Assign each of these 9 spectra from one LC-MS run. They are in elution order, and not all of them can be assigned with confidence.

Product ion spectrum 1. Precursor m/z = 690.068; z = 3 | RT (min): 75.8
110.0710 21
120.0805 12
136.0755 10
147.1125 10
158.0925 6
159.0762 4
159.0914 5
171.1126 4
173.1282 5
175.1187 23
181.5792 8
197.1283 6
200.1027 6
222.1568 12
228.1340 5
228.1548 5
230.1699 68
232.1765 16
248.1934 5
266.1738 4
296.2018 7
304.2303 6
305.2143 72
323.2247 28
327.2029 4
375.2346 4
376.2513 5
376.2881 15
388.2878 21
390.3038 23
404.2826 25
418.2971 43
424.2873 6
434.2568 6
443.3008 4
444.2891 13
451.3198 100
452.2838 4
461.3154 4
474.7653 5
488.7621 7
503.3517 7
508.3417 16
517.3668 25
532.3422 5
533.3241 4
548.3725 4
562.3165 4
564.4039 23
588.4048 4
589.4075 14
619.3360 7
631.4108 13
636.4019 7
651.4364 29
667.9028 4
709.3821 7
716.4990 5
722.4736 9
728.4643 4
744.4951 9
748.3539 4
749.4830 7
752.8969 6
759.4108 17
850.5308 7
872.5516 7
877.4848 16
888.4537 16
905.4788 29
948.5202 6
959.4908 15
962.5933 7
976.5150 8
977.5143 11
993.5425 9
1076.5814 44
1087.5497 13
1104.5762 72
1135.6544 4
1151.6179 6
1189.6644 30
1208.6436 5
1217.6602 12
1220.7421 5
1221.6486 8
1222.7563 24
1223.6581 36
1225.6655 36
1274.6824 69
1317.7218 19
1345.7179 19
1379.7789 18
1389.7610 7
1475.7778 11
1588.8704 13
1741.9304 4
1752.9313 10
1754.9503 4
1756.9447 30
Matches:
- (+304.21)-RWEEAQLGAASLK(+304.21) at M+1	99%
Neutral mass: 2067.182 Da (M+1 peak)
Explained peaks: 159.0914 imm. W, 200.1027 int(GAA), 305.2143 cleaved tag, 451.3198 y1, 461.3154 b1, 488.7621 b5^2, 564.4039 y2, 651.4364 y3, 722.4736 y4, 759.4108 b3-17, 850.5308 y6, 877.4848 a4, 888.4537 b4-17, 905.4788 b4, 948.5202 a5, 959.4908 b5-17, 976.5150 b5, 977.5143 b5 isotope, 1076.5814 a6, 1087.5497 b6-17, 1104.5762 b6, 1189.6644 a7, 1217.6602 b7, 1274.6824 b8, 1317.7218 a9, 1345.7179 b9, 1588.8704 y12-18

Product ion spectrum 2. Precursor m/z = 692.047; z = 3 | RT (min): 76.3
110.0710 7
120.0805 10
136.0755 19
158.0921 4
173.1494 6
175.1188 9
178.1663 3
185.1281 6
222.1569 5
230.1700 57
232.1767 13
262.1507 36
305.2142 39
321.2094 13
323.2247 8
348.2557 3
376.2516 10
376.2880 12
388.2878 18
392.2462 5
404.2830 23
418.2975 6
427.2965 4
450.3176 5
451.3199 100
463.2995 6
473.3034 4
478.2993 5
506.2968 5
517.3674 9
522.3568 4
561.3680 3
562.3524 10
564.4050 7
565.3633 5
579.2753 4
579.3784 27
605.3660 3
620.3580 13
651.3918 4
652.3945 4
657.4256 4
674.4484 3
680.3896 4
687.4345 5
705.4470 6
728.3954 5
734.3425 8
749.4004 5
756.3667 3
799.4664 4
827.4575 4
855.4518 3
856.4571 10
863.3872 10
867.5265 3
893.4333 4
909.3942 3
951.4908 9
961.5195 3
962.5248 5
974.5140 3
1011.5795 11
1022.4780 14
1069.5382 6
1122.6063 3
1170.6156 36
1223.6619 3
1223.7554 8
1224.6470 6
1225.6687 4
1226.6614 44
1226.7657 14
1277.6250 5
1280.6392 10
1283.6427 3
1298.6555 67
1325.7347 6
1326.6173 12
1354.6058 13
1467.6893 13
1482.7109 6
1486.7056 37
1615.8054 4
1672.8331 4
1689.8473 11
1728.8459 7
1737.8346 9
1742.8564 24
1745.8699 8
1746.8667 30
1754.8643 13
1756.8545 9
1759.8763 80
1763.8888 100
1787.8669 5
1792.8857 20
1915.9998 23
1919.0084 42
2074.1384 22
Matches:
- (+304.21)-SLDEVSQPAQELK(+304.21) with a sodium ion in place of a proton (+21.982 Da); the site is not settled	40%
Neutral mass: 2073.119 Da
Explained peaks: 305.2142 cleaved tag, 392.2462 b1, 451.3199 y1, 506.2968 y6^2, 564.4050 y2, 620.3580 b3, 749.4004 b4, 1011.5795 y6, 1122.6063 y7-17, 1226.6614 y8, 1325.7347 y9, 2074.1384 precursor

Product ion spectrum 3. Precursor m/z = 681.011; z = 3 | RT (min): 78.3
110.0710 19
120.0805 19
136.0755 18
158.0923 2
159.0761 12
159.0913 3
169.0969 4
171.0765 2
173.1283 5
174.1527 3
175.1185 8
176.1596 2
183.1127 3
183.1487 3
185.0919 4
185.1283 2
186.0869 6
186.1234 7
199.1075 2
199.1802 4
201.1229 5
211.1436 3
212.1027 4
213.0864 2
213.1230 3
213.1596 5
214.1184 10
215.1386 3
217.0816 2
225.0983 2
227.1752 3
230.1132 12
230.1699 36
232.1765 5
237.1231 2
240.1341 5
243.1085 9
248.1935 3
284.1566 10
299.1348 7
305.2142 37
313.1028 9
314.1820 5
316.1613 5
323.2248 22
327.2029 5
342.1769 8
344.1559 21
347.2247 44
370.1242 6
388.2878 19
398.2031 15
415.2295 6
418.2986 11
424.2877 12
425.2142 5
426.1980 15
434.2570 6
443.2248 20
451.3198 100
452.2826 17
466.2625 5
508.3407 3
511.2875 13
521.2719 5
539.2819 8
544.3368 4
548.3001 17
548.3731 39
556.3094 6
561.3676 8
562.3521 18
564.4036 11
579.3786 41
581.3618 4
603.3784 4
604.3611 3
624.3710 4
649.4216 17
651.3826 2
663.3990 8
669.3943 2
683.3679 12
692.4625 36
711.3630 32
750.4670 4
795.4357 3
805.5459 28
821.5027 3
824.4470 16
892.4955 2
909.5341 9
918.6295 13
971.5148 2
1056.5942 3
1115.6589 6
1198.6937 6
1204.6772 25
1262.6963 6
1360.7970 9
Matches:
- (+304.21)-ENYLFNC(+57.02)SC(+57.02)PK(+304.21) at M+1	99%
Source protein: Protein-lysine N-trimethyltransferase SMYD5 (Smyd5, Q3TYX3) | Neutral mass: 2040.011 Da (M+1 peak)
Explained peaks: 120.0805 imm. F, 136.0755 imm. Y, 305.2142 cleaved tag, 434.2570 b1, 451.3198 y1, 548.3001 b2, 548.3731 y2, 683.3679 a3, 711.3630 b3, 795.4357 y4, 824.4470 b4, 971.5148 b5

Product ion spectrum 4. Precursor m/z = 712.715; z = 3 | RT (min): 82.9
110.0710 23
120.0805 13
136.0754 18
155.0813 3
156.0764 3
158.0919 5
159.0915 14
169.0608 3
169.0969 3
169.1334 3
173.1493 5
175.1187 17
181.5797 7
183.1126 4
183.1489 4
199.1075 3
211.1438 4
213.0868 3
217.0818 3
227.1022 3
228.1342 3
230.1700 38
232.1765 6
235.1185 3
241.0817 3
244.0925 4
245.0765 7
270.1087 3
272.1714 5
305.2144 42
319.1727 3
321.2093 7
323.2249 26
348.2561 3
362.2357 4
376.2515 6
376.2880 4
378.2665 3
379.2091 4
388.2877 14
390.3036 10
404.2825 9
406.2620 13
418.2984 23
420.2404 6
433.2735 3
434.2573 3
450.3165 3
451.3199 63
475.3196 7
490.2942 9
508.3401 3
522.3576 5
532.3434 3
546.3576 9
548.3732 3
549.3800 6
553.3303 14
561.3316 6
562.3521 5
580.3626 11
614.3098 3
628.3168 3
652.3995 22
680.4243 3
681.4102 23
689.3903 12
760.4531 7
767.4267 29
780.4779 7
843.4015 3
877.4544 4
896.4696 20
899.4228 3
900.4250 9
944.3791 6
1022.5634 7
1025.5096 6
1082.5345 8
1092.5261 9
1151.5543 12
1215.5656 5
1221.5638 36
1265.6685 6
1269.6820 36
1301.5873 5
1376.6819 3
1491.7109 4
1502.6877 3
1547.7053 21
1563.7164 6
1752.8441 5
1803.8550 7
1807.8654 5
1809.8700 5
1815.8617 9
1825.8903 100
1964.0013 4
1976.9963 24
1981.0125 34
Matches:
- (+304.21)-TFVDEEGC(+57.02)IVTEK(+304.21) at M+1	90%
Neutral mass: 2135.123 Da (M+1 peak)
Explained peaks: 120.0805 imm. F, 305.2144 cleaved tag, 378.2665 a1, 406.2620 b1, 451.3199 y1, 553.3303 b2, 562.3521 y2-18, 580.3626 y2, 652.3995 b3, 681.4102 y3, 767.4267 b4, 780.4779 y4, 896.4696 b5, 1025.5096 b6, 1082.5345 b7

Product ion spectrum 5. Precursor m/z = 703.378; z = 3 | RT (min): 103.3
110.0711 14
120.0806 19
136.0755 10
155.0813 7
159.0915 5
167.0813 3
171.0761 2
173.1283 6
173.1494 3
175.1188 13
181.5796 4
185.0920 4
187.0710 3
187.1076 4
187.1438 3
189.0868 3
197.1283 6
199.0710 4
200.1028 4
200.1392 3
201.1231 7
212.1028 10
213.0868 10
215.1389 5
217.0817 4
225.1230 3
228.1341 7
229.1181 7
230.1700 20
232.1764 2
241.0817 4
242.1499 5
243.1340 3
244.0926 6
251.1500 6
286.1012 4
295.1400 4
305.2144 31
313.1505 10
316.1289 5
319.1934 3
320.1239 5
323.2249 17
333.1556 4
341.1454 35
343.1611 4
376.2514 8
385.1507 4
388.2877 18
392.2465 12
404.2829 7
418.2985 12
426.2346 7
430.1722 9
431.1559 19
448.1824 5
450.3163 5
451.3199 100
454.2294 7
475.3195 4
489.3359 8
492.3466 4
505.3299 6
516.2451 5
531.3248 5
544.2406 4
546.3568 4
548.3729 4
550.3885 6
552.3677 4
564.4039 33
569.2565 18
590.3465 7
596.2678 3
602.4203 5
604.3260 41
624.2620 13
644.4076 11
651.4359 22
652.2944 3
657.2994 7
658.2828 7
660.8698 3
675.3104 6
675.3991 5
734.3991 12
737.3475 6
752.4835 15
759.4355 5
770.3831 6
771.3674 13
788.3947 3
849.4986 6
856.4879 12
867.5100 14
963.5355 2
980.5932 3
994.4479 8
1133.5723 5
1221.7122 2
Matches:
- QGFDLNIPGGEIDTSLK(+304.21)	99%
Source protein: AHNAK nucleoprotein (Ahnak, E9Q616) | Neutral mass: 2107.112 Da
Explained peaks: 120.0806 imm. F, 212.1028 int(PGG), 244.0926 int(GGE), 305.2144 cleaved tag, 316.1289 b3-17, 320.1239 int(GFD), 333.1556 b3, 341.1454 int(PGGE), 343.1611 int(DLN), 430.1722 b4-18, 431.1559 b4-17, 448.1824 b4, 451.3199 y1, 454.2294 int(PGGEI), 544.2406 b5-17, 564.4039 y2, 569.2565 int(PGGEID), 651.4359 y3, 657.2994 b6-18, 658.2828 b6-17, 660.8698 y10^2, 675.3104 b6, 752.4835 y4, 770.3831 b7-18, 771.3674 b7-17, 788.3947 b7, 849.4986 y5-18, 867.5100 y5, 980.5932 y6

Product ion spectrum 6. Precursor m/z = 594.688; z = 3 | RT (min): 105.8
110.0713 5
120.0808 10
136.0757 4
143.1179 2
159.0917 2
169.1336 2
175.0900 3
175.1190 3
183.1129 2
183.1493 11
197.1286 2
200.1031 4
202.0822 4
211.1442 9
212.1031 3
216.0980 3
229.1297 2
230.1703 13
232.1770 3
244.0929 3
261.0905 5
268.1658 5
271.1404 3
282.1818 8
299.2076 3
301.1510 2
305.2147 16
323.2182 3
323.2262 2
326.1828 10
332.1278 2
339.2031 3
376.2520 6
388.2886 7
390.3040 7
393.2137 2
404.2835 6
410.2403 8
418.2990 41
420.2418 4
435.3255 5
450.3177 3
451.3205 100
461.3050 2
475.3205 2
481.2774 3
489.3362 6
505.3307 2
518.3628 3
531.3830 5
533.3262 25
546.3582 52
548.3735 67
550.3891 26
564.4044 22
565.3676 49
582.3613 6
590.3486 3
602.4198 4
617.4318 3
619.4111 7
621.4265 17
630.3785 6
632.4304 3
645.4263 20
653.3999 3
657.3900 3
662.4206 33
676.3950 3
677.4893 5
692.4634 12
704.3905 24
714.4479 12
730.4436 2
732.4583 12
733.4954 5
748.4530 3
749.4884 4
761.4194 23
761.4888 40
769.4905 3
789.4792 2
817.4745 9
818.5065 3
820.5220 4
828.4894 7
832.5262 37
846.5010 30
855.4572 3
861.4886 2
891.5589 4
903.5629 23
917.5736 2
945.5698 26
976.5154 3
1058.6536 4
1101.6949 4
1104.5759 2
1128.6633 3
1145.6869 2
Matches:
- (+304.21)-LFPVAAMEAPK(+304.21)	99%
Source protein: Chromodomain-helicase-DNA-binding protein 4 (Chd4, Q6PDQ2) | Neutral mass: 1781.042 Da
Explained peaks: 120.0808 imm. F, 169.1336 int(PV-28), 197.1286 int(PV), 261.0905 int(ME), 268.1658 int(PVA), 305.2147 cleaved tag, 332.1278 int(AME), 339.2031 int(PVAA), 390.3040 a1, 418.2990 b1, 451.3205 y1, 548.3735 y2, 565.3676 b2, 619.4111 y3, 662.4206 b3, 730.4436 y4-18, 733.4954 a4, 748.4530 y4, 761.4888 b4, 832.5262 b5, 861.4886 y5-18, 903.5629 b6

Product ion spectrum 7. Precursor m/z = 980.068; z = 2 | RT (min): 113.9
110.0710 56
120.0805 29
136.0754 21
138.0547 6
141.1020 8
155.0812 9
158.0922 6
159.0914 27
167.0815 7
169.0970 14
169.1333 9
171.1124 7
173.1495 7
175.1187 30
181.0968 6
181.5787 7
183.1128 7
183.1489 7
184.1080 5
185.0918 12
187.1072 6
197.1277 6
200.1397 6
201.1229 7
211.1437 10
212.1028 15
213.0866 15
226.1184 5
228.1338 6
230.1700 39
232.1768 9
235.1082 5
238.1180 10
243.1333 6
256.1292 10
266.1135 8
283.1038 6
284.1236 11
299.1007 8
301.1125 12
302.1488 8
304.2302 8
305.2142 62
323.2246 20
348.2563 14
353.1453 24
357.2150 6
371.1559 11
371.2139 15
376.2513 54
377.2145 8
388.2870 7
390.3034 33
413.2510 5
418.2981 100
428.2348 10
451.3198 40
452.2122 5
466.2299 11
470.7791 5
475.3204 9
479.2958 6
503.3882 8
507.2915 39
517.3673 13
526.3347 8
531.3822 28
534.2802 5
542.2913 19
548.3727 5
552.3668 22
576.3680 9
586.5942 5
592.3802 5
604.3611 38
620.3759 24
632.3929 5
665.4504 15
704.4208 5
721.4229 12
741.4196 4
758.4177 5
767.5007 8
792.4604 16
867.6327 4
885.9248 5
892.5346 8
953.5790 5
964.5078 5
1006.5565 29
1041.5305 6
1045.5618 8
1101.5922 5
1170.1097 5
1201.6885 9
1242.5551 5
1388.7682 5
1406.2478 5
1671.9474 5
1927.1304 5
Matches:
- (+304.21)-AMLTAVDWTLTK(+304.21) at M+1	99%
Neutral mass: 1958.121 Da (M+1 peak)
Explained peaks: 159.0914 imm. W, 305.2142 cleaved tag, 348.2563 a1, 376.2513 b1, 451.3198 y1, 479.2958 a2, 507.2915 b2, 552.3668 y2, 592.3802 a3, 620.3759 b3, 665.4504 y3, 721.4229 b4, 792.4604 b5, 1006.5565 b7, 1388.7682 b10-18

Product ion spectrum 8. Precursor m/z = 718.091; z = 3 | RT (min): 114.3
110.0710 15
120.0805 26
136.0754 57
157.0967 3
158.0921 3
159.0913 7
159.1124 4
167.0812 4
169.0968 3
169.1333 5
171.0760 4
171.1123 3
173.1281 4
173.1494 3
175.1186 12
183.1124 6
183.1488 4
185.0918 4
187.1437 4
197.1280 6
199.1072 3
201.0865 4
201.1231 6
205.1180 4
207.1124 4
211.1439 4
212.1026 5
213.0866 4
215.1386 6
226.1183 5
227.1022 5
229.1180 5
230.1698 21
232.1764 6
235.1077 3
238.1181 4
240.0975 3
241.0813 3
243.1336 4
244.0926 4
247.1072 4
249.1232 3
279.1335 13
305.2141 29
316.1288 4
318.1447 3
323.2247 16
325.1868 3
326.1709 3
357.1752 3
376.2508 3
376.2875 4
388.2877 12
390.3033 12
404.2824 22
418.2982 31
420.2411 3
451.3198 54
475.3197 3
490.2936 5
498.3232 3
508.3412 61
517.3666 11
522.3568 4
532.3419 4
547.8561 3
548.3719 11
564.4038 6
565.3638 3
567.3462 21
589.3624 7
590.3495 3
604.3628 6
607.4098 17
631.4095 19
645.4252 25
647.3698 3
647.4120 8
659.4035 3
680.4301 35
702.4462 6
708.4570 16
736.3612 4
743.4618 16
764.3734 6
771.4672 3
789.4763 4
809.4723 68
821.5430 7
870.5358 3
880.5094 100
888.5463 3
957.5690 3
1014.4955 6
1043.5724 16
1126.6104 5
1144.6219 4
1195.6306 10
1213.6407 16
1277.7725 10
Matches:
- (+304.21)-VYLEAYTSVLTVGK(+304.21) at M+1	99%
Source protein: Diphthine methyl ester synthase (Dph5, Q9CWQ0) | Neutral mass: 2151.251 Da (M+1 peak)
Explained peaks: 136.0754 imm. Y, 157.0967 int(VG), 173.1281 int(TV-28), 183.1124 int(TV-18), 187.1437 int(LT-28), 197.1280 int(LT-18), 201.0865 int(EA), 201.1231 int(TV), 207.1124 int(AY-28), 215.1386 int(LT), 235.1077 int(AY), 243.1336 int(LE), 305.2141 cleaved tag, 376.2875 a1, 404.2824 b1, 451.3198 y1, 508.3412 y2, 567.3462 b2, 607.4098 y3, 680.4301 b3, 708.4570 y4, 809.4723 b4, 821.5430 y5, 880.5094 b5, 1043.5724 b6, 1126.6104 b7-18, 1144.6219 b7, 1213.6407 b8-18

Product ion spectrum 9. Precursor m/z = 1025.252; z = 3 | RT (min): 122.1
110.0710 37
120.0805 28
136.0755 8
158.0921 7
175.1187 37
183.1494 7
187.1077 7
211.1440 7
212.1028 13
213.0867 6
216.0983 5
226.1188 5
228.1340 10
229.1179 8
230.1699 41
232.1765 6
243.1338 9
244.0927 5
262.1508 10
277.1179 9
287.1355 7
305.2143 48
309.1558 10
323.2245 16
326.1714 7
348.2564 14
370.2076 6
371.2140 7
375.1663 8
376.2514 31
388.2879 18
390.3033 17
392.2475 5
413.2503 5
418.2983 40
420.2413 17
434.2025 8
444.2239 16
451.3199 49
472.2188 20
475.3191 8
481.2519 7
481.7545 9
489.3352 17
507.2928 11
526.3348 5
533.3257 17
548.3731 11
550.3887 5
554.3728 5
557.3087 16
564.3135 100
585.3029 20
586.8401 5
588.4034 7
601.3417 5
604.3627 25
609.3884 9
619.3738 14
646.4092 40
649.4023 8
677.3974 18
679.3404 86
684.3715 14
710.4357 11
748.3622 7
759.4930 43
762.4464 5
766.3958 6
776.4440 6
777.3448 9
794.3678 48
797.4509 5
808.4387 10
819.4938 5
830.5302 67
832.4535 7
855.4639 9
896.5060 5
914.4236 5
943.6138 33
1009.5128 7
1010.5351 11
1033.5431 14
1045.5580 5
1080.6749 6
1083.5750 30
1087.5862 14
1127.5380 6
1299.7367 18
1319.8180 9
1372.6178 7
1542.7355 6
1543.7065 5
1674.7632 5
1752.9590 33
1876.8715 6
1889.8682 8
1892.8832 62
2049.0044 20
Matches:
- (+304.21)-DLLLAIHPPNYIVLWNADTGTK(+304.21) at M+1	99%
Source protein: WD repeat-containing protein 11 (Wdr11, Q8K1X1) | Neutral mass: 3072.734 Da (M+1 peak)
Explained peaks: 110.0710 imm. H, 136.0755 imm. Y, 305.2143 cleaved tag, 309.1558 int(PPN), 375.1663 int(PNY), 392.2475 a1, 420.2413 b1, 451.3199 y1, 472.2188 int(PPNY), 533.3257 b2, 585.3029 int(PPNYI), 609.3884 y3, 646.4092 b3, 684.3715 int(PPNYIV), 710.4357 y4, 759.4930 b4, 776.4440 b11^2, 808.4387 y5-17, 830.5302 b5, 896.5060 y6, 943.6138 b6, 1010.5351 y7, 1080.6749 b7

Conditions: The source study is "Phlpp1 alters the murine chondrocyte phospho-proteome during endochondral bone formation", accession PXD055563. Species: Mus musculus. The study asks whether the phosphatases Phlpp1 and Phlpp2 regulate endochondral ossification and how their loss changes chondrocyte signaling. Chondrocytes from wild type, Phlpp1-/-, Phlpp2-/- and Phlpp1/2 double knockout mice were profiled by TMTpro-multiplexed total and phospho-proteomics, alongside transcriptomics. Sample conditions: material: chondrocytes; extract: total protein (unenriched); fraction: 08. The digesting enzyme was trypsin. The data come from Orbitrap Fusion Lumos.